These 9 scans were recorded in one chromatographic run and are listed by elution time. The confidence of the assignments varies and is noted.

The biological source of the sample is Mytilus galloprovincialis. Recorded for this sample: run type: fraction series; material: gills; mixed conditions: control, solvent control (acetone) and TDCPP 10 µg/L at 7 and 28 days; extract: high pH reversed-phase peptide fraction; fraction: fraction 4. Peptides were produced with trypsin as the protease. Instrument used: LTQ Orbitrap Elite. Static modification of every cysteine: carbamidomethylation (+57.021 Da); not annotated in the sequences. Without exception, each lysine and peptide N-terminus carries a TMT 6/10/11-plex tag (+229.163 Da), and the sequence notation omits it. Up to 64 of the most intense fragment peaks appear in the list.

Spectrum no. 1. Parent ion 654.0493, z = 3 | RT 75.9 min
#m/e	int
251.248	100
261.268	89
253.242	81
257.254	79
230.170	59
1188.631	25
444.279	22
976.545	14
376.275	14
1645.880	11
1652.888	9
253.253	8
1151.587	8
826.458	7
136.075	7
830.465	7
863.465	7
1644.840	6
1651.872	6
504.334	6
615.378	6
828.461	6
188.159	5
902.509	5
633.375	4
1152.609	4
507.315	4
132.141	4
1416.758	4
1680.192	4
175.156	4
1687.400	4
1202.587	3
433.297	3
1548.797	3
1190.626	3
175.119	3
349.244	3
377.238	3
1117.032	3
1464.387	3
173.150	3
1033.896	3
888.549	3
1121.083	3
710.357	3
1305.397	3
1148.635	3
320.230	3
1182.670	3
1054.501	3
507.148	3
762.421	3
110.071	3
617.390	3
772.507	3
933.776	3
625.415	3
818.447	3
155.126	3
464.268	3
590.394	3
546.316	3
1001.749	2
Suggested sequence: GGAKPDLTEEQK (0.90)
Modifications: only the fixed ones
Share of listed intensity explained: 19%
Protein match: Centrin-1 (MGAL_10B060771, A0A8B6BX68)
Ions assigned: {"376.275": "y1", "504.334": "y2", "633.375": "y3", "762.421": "y4", "863.465": "y5", "976.545": "y6", "1188.631": "y8", "772.507": "b4", "230.170": "intact tag"}

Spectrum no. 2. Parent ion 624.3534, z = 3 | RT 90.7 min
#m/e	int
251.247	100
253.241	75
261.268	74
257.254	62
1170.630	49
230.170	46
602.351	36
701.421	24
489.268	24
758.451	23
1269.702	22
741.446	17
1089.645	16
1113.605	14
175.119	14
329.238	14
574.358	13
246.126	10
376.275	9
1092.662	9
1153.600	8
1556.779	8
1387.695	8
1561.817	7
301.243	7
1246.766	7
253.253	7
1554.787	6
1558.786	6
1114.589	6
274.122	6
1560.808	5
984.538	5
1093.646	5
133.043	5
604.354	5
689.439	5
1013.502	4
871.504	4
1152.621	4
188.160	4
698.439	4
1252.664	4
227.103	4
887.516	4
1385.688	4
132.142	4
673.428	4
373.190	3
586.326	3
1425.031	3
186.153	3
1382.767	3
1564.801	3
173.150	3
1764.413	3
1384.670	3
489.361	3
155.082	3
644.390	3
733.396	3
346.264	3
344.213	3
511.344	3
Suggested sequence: VCLVGPEEPKER (0.99)
Modifications: only the fixed ones
Share of listed intensity explained: 41%
Protein match: FAD dependent oxidoreductase domain-containing protein (MGAL_10B082988, A0A8B6F8U6)
Ions assigned: {"175.119": "y1", "887.516": "y5", "1113.605": "y7", "1170.630": "y8", "1269.702": "y9", "1382.767": "y10", "329.238": "b1", "489.268": "b2", "602.351": "b3", "701.421": "b4", "758.451": "b5", "984.538": "b7", "644.390": "y3-17", "741.446": "y4-17", "1152.621": "y8-18", "1153.600": "y8-17", "1252.664": "y9-17", "301.243": "a1", "574.358": "a3", "673.428": "a4", "373.190": "internal CLV", "133.043": "imm C(cam)", "230.170": "intact tag"}

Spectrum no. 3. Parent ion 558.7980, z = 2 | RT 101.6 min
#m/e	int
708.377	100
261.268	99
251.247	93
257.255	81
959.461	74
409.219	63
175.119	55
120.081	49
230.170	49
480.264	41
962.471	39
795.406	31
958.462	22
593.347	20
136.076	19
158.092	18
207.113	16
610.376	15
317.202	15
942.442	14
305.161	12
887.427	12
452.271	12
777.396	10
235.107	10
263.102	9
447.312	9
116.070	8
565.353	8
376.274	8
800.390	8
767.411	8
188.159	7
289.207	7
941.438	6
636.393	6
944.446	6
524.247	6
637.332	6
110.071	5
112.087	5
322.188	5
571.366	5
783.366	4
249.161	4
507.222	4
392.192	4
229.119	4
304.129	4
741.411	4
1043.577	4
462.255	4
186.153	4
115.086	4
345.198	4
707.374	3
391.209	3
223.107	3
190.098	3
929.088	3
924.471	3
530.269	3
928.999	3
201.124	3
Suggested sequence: SYIDSFR (0.99)
Modifications: only the fixed ones
Share of listed intensity explained: 52%
Protein match: Aspartate--tRNA ligase, cytoplasmic (MGAL_10B051379, A0A8B6CA44)
Ions assigned: {"175.119": "y1", "322.188": "y2", "409.219": "y3", "524.247": "y4", "637.332": "y5", "800.390": "y6", "317.202": "b1", "480.264": "b2", "593.347": "b3", "708.377": "b4", "795.406": "b5", "158.092": "y1-17", "305.161": "y2-17", "391.209": "y3-18", "392.192": "y3-17", "507.222": "y4-17", "783.366": "y6-17", "462.255": "b2-18", "777.396": "b5-18", "924.471": "b6-18", "289.207": "a1", "452.271": "a2", "565.353": "a3", "767.411": "a5", "201.124": "internal ID-28", "207.113": "internal SF-28", "229.119": "internal ID", "235.107": "internal SF", "112.087": "imm R-17", "120.081": "imm F", "136.076": "imm Y", "230.170": "intact tag"}

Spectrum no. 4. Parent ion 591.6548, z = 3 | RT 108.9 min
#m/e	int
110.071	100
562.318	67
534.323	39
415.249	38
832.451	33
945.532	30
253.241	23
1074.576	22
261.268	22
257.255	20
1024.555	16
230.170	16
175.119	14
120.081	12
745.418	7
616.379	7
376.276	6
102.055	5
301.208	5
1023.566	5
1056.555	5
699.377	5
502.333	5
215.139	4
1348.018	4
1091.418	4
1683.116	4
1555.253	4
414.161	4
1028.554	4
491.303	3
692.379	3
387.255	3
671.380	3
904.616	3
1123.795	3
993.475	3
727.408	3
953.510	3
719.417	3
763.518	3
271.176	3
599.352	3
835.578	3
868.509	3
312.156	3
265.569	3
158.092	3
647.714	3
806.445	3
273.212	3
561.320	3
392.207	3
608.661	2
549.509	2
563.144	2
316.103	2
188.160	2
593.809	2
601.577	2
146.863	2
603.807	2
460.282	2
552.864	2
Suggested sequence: ANFHELSENTLIR (0.99)
Modifications: only the fixed ones
Share of listed intensity explained: 69%
Protein match: Transmembrane protein 143 (MGAL_10B009482, A0A8B6FQ82)
Ions assigned: {"175.119": "y1", "502.333": "y4", "616.379": "y5", "745.418": "y6", "832.451": "y7", "945.532": "y8", "1074.576": "y9", "301.208": "b1", "415.249": "b2", "562.318": "b3", "699.377": "b4", "158.092": "y1-17", "271.176": "y2-17", "599.352": "y5-17", "727.408": "y6-18", "273.212": "a1", "387.255": "a2", "534.323": "a3", "671.380": "a4", "215.139": "internal TL", "102.055": "imm E", "110.071": "imm H", "120.081": "imm F", "230.170": "intact tag"}

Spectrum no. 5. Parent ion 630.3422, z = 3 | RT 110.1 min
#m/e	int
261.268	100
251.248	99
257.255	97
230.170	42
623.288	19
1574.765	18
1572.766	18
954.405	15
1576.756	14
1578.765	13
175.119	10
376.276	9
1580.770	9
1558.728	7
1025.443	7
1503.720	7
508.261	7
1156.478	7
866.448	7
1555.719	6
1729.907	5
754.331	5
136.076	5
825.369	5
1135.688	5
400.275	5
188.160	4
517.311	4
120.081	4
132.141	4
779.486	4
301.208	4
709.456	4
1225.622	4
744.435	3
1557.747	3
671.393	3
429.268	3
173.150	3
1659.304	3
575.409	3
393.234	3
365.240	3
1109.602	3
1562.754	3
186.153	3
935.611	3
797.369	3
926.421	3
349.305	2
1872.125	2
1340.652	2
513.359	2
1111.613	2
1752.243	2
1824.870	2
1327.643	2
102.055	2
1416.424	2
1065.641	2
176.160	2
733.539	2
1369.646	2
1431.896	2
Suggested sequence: YDDMAEAMKK (0.90)
Modifications: only the fixed ones
Share of listed intensity explained: 22%
Protein match: 14-3-3 protein epsilon (MGAL_10B065428, A0A8B6HI14)
Ions assigned: {"376.276": "y1", "733.539": "y2", "935.611": "y4", "1135.688": "y6", "393.234": "b1", "508.261": "b2", "623.288": "b3", "754.331": "b4", "825.369": "b5", "954.405": "b6", "1025.443": "b7", "1156.478": "b8", "365.240": "a1", "797.369": "a5", "102.055": "imm E", "136.076": "imm Y", "230.170": "intact tag"}

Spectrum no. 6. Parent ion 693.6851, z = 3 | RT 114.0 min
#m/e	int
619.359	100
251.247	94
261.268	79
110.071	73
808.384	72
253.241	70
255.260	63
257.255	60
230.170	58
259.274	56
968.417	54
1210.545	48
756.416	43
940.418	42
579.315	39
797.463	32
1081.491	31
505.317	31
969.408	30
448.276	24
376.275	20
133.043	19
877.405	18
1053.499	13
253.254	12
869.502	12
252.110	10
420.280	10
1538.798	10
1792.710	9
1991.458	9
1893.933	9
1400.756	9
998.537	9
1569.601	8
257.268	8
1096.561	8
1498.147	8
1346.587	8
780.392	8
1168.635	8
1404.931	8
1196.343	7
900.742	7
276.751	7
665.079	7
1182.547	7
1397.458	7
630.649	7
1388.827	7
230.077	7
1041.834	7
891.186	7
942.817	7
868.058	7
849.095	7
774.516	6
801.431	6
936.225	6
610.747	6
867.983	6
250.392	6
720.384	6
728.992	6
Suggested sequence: AFMDNCLEIHNEK (0.99)
Modifications: only the fixed ones
Share of listed intensity explained: 48%
Protein match: Long-chain-acyl-CoA dehydrogenase (MGAL_10B011038, A0A8B6FHR5)
Ions assigned: {"376.275": "y1", "505.317": "y2", "619.359": "y3", "756.416": "y4", "869.502": "y5", "998.537": "y6", "448.276": "b2", "579.315": "b3", "808.384": "b5", "968.417": "b6", "1081.491": "b7", "1210.545": "b8", "420.280": "a2", "780.392": "a5", "940.418": "a6", "1053.499": "a7", "1182.547": "a8", "110.071": "imm H", "133.043": "imm C(cam)", "230.170": "intact tag"}

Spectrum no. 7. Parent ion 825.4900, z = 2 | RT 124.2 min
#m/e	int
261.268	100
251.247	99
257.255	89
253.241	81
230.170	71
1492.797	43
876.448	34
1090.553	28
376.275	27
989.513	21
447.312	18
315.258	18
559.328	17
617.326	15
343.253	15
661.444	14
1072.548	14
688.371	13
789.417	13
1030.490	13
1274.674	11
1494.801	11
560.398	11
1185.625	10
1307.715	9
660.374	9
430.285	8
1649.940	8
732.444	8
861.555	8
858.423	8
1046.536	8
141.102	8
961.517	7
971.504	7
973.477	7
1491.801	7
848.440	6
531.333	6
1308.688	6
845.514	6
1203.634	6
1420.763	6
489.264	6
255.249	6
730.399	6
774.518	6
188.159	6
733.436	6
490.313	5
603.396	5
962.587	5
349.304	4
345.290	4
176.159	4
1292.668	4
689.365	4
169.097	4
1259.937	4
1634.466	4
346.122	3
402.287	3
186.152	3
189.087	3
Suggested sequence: LSEETSITIAK (0.99)
Modifications: only the fixed ones
Share of listed intensity explained: 29%
Protein match: Protein disulfide-isomerase (MGAL_10B041861, A0A8B6G1S8)
Ions assigned: {"376.275": "y1", "447.312": "y2", "560.398": "y3", "661.444": "y4", "861.555": "y6", "1307.715": "y10", "343.253": "b1", "430.285": "b2", "559.328": "b3", "688.371": "b4", "789.417": "b5", "876.448": "b6", "315.258": "a1", "402.287": "a2", "531.333": "a3", "660.374": "a4", "346.122": "internal SEE", "230.170": "intact tag"}

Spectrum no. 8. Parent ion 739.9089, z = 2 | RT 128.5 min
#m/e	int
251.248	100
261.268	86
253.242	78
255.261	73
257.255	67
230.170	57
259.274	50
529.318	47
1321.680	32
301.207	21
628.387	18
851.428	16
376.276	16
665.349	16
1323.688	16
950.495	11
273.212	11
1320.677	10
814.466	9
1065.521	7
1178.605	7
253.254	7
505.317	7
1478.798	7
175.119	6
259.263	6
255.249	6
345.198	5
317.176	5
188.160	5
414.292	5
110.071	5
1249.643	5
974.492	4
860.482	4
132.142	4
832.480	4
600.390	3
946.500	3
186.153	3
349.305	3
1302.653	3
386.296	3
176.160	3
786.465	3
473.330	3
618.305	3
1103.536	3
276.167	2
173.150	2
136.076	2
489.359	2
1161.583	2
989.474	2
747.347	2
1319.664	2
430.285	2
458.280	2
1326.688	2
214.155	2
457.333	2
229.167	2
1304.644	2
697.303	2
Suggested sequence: AIDVWCEK (0.99)
Modifications: only the fixed ones
Share of listed intensity explained: 30%
Protein match: Outer dynein arm-docking complex subunit 4 (MGAL_10B020476, A0A8B6DRX3)
Ions assigned: {"376.276": "y1", "505.317": "y2", "665.349": "y3", "851.428": "y4", "950.495": "y5", "1065.521": "y6", "1178.605": "y7", "301.207": "b1", "414.292": "b2", "529.318": "b3", "628.387": "b4", "814.466": "b5", "974.492": "b6", "1103.536": "b7", "1161.583": "y7-17", "273.212": "a1", "386.296": "a2", "600.390": "a4", "946.500": "a6", "230.170": "intact tag"}

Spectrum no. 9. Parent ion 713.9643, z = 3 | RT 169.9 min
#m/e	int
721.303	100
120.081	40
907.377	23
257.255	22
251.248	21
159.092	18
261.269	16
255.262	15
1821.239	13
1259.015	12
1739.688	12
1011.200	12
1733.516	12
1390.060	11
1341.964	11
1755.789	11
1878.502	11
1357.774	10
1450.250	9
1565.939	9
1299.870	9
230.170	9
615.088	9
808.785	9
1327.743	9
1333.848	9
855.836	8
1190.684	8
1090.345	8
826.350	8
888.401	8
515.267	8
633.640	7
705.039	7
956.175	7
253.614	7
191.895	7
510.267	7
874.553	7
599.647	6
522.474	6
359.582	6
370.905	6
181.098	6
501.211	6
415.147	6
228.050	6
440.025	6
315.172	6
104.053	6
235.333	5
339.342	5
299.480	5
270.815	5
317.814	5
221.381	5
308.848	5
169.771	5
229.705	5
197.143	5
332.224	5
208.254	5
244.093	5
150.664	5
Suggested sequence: ESCDWFMENFETCR (0.60)
Ions assigned: {"826.350": "y6", "721.303": "b4", "907.377": "b5", "104.053": "imm M", "120.081": "imm F", "159.092": "imm W", "230.170": "intact tag"}